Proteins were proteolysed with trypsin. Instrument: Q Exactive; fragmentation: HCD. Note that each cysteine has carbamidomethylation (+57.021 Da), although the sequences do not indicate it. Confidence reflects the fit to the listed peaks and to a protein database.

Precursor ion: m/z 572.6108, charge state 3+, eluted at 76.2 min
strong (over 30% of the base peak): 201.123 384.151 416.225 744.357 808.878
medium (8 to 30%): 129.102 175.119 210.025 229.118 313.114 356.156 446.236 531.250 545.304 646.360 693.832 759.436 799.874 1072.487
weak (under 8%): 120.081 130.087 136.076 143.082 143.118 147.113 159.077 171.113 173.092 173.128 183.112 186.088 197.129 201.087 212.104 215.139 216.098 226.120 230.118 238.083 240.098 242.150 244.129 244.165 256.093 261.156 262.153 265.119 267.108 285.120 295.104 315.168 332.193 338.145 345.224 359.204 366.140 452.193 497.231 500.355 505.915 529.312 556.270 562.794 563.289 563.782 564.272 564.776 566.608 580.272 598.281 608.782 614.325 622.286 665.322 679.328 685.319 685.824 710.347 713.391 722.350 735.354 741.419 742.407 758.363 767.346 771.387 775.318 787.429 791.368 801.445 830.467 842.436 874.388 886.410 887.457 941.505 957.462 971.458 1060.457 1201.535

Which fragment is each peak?
175.119 y_1; 262.153 y_2; 359.204 y_3; 416.225 y_4; 531.250 y_5; 775.318 y_7; 874.388 y_8; 1060.457 y_10; 608.782 y_11++; 665.322 y_12++; 693.832 y_13++; 744.357 y_14++; 808.878 y_15++; 229.118 b_2; 713.391 b_7; 842.436 b_8; 941.505 b_9; 685.319 y_13-NH3++; 735.354 y_14-H2O++; 799.874 y_15-H2O++; 201.123 a_2; 566.608 precursor-H2O+++; 143.118 internal GL-CO; 159.077 internal TG; 171.113 internal GL; 685.824 y_13-NH3++ 13C

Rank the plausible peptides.
VETGLRGEVEDDGPSR - 0.99